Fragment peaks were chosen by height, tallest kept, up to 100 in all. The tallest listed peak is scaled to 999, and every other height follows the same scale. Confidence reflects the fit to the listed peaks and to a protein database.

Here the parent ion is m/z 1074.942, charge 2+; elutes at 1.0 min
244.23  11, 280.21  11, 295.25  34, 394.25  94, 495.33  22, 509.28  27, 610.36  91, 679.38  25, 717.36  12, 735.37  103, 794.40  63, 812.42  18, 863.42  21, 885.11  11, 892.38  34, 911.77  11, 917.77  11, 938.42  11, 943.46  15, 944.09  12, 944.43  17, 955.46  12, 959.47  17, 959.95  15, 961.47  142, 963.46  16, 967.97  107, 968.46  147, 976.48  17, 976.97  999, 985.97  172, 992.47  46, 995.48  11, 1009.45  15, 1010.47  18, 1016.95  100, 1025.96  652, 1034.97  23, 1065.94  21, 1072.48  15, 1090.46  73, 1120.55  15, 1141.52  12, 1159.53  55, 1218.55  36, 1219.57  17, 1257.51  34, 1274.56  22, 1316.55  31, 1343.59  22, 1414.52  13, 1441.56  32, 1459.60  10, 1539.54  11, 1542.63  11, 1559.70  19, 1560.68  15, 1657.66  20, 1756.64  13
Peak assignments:
280.21	y(2) +VR[+6.0201]
394.25	y(3) +N
509.28	y(4) +D
735.37	y(6) +PE
961.47	y(8) +PE
1257.51	y(10) +S[+79.9663]E
1539.54	y(12) +S[+79.9663]D
295.25	b(2) +R[+6.0201]K[+4.0251]
495.33	b(4) +AE
610.36	b(5) +D
892.38	b(7) +S[+79.9663]D
1414.52	b(11)
717.36	y(6)-H2O
943.46	y(8)-H2O
1159.53	y(10)-H3PO4
1274.56	y(11)-H3PO4
1441.56	y(12)-H3PO4
679.38	b(6)-H3PO4
794.40	b(7)-H3PO4
1316.55	b(11)-H3PO4
1542.63	b(13)-H3PO4
1657.66	b(14)-H3PO4
1025.96	prec-H3PO4++
1065.94	prec-H2O++
Ranking:
  R[+6.0201]K[+4.0251]AEDS[+79.9663]DS[+79.9663]EPEPEDNVR[+6.0201] | near certain, 99%
Elemental formula: C66[13C]12H123[2H]4N25O41P2
Monoisotopic mass: 2147.8750 Da
Bonds covered: 9 of 16
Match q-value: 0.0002
From protein: 5'-3' exoribonuclease 2 (XRN2, Q9H0D6)
Precursor neutral mass: 2147.869 Da

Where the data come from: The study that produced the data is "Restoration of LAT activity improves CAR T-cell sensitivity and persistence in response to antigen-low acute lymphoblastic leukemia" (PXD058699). The analysed material came from Homo sapiens. Digestion: trypsin. Measured on Q Exactive HF-X (HCD).